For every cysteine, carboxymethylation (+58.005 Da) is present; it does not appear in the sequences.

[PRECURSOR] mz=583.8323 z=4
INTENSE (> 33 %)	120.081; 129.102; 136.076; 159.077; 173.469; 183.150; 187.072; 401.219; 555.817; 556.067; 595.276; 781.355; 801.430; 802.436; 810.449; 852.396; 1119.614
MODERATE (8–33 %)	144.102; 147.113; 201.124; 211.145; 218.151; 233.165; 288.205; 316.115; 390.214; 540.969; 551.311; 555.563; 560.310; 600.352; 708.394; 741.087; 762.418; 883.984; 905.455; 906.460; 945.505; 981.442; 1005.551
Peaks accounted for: y1 (147.113) | y2 (218.151) | y10 (1119.614) | y10 2+ (560.310) | y15 2+ (810.449) | y16 2+ (883.984) | y20 4+ (555.563) | b2 (211.145) | y1-H2O (129.102) | y2-NH3 (201.124) | a2 (183.150) | internal NKF (390.214) | internal PLNKF (600.352) | imm. F (120.081) | imm. Y (136.076) | y20 4+ isotope (555.817) | y20 4+ 2nd isotope (556.067)
Match: IPLNKFPGFAKPGTEQYLLAK - 90%
Elemental formula: C112H174N26O28
Theoretical neutral mass: 2331.2991 Da
Error: +0.4 ppm
Species: Homo sapiens
Precursor neutral mass: 2331.300 Da

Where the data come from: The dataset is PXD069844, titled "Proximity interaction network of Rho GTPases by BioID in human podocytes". In terms of species, the sample is from Homo sapiens. Sample conditions: material: immortalized podocytes, streptavidin pulldown; treatment: BioID bait Cdc42; genotype: wild type. Peptides were produced with trypsin as the protease. The measurements were made on Orbitrap Fusion.